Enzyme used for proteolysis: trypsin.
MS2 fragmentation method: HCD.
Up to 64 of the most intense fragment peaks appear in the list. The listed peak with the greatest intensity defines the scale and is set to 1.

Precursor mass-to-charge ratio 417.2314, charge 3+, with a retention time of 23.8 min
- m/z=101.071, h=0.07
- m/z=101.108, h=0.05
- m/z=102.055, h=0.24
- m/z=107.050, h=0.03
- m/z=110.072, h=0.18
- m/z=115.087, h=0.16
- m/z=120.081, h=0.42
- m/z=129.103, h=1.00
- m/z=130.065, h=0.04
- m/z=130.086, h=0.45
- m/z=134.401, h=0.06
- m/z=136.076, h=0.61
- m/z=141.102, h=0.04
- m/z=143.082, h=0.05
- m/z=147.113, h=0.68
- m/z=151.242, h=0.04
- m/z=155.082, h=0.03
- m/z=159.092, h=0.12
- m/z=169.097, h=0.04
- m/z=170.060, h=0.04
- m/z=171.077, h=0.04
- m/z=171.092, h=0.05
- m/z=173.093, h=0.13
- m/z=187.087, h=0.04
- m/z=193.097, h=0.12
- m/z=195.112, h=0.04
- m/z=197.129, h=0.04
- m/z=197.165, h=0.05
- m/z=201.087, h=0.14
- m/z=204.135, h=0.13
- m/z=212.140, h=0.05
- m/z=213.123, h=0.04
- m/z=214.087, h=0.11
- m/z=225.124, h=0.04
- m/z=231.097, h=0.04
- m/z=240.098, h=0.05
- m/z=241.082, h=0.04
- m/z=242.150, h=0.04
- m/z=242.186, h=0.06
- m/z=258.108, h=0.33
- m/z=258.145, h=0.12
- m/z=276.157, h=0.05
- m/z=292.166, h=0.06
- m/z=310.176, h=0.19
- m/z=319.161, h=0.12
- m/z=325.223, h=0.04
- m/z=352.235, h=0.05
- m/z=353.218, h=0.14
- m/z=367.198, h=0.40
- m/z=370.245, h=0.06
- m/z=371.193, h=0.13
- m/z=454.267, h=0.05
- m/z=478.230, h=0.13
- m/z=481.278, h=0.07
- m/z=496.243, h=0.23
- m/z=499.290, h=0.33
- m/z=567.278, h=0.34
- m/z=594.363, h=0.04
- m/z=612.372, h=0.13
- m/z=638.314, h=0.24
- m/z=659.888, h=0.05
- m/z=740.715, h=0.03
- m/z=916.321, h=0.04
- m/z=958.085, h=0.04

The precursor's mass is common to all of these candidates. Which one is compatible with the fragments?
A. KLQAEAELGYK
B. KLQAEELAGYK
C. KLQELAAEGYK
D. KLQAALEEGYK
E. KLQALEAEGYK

It's C: KLQELAAEGYK.

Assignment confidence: 99%
Interpreted peaks:
101.071	imm. Q
101.108	a1
102.055	imm. E
115.087	internal AA-CO
129.103	y1-H2O
130.086	y1-NH3
136.076	imm. Y
143.082	internal AA
147.113	y1
173.093	internal AE-CO
201.087	internal AE
240.098	internal QE-H2O
242.150	internal LQ
242.186	b2
258.108	internal QE
292.166	y2-H2O
310.176	y2
352.235	b3-H2O
353.218	b3-NH3
367.198	y3
370.245	b3
371.193	internal LQE
478.230	y4-H2O
481.278	b4-H2O
496.243	y4
499.290	b4
567.278	y5
594.363	b5-H2O
612.372	b5
638.314	y6